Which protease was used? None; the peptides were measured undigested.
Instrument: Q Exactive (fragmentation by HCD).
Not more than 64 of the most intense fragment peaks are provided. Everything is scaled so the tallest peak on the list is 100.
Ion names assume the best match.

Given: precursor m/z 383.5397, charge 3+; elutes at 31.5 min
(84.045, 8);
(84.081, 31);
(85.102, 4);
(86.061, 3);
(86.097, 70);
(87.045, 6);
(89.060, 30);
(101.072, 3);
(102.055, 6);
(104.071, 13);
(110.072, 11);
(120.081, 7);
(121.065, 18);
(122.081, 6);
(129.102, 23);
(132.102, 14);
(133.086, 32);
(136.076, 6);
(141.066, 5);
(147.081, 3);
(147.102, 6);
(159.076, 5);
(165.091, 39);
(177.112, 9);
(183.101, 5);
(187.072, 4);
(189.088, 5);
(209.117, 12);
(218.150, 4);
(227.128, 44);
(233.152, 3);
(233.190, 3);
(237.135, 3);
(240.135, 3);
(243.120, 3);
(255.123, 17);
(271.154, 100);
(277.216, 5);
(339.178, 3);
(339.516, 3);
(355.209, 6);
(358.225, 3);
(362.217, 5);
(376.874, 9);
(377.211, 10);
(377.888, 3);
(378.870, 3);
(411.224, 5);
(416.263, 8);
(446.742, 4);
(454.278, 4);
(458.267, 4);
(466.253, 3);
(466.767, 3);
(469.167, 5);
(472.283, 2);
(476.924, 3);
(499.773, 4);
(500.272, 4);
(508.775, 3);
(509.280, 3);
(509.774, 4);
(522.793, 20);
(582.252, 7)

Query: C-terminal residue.
A, alanine.

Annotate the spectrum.
y2 +KA at 218.150, y3 +H at 355.209, y4 +V at 454.278, y8++ at 466.767, b4 at 469.167, b5 +L at 582.252, a2 at 189.088, Imm-E-H2O at 84.045, Imm-K-NH3 at 84.081, Imm-L/I at 86.097, Imm-E at 102.055, Imm-H at 110.072

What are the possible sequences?
1) SEHDLLVHKA	high, 99%

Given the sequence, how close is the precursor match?
Calculated m/z 383.5401 implies an error of -1.1 ppm.

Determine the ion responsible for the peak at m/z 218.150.
The annotation at m/z 218.150 is y2, which stands for the last 2 residues (KA), charge 1+.